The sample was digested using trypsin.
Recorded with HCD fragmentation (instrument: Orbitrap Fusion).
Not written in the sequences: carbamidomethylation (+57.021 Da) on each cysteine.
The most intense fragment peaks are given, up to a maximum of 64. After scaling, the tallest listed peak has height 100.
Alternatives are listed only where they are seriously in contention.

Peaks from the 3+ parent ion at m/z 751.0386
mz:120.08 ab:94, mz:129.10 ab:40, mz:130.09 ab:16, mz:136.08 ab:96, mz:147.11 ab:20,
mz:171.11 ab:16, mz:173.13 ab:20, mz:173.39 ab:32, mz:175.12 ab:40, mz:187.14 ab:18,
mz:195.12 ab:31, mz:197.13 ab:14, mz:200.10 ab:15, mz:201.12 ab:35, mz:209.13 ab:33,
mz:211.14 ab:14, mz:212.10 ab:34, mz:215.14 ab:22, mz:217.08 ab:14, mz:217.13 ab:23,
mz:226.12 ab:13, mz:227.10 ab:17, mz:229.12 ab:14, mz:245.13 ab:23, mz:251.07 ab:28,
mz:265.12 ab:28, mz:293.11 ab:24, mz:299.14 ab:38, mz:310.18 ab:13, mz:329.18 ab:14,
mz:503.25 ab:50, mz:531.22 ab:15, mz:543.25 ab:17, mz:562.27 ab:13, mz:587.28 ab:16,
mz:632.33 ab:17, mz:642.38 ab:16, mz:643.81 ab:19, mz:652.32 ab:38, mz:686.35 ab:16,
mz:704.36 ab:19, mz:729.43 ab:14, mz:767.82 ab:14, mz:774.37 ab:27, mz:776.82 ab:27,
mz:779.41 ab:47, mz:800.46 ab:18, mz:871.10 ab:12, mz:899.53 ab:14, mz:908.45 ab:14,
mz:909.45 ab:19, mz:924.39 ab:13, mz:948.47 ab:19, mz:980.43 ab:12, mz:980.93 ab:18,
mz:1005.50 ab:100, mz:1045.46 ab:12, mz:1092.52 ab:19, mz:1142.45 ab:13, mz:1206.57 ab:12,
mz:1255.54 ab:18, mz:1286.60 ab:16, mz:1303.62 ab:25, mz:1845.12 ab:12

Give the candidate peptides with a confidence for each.
LGGFTEVPFPNSPEFQDLTR
How sure: 99%

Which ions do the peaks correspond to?
imm(F) = 120.08, b(2) = 171.11, y(1) = 175.12, int PNS = 299.14, y(8)^2 = 503.25, int PFPNS = 543.25, b(6)-H2O = 587.28, y(5) = 632.33, y(11)-NH3^2 = 643.81, y(11)^2 = 652.32, b(7)-H2O = 686.35, b(7) = 704.36, y(13)^2 = 774.37, y(6) = 779.41, y(7) = 908.45, b(9) = 948.47, y(8) = 1005.50, y(9) = 1092.52, y(10) = 1206.57, y(11)-NH3 = 1286.60, y(11) = 1303.62

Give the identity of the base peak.
At m/z 1005.50 the ion is y(8), which denotes the last 8 residues (PEFQDLTR), charge 1+.

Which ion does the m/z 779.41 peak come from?
That's y(6) at m/z 779.41, in other words the last 6 residues (FQDLTR), charge 1+.

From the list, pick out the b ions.
b2, b7 and b9.

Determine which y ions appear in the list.
y1, y5, y6, y7, y8, y9, y10, y11 and y13.